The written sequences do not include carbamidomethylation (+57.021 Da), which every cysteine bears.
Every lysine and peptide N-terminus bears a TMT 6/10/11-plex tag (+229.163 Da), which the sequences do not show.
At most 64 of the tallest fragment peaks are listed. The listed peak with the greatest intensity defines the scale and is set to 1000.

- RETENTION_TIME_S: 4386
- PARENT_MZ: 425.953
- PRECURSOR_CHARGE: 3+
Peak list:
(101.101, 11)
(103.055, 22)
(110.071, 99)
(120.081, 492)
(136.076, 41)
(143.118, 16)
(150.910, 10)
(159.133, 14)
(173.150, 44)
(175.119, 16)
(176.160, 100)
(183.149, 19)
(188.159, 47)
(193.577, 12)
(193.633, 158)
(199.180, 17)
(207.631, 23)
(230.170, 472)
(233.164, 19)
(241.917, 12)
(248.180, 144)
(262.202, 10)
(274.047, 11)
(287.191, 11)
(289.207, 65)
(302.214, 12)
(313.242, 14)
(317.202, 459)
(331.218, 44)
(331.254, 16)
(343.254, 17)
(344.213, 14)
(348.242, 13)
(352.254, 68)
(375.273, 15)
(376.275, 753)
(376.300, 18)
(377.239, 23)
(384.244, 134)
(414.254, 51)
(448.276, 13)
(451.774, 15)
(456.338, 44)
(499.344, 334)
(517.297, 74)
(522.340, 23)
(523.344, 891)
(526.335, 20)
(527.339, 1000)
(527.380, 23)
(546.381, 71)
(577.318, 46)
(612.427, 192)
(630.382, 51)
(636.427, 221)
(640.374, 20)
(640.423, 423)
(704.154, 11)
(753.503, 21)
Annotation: 376.275 -> y1 | 523.344 -> y2 | 636.427 -> y3 | 317.202 -> b1 | 414.254 -> b2 | 527.339 -> b3 | 640.423 -> b4 | 753.503 -> b5 | 289.207 -> a1 | 499.344 -> a3 | 612.427 -> a4 | 120.081 -> F immonium | 230.170 -> whole tag
Top candidate: SPLIIFK
Match probability: 0.95
Could also be: none found
Monoisotopic mass: 1274.8368 Da
Matched intensity: 76%
Cleavages seen: 6 of 6

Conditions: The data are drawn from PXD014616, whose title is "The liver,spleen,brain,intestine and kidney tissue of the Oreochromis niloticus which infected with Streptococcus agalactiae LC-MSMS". The sample comes from Oreochromis niloticus niloticus. Recorded for this sample: fraction: 10. The proteins had been digested by trypsin. Fragment spectra were generated by HCD and measured on Q Exactive.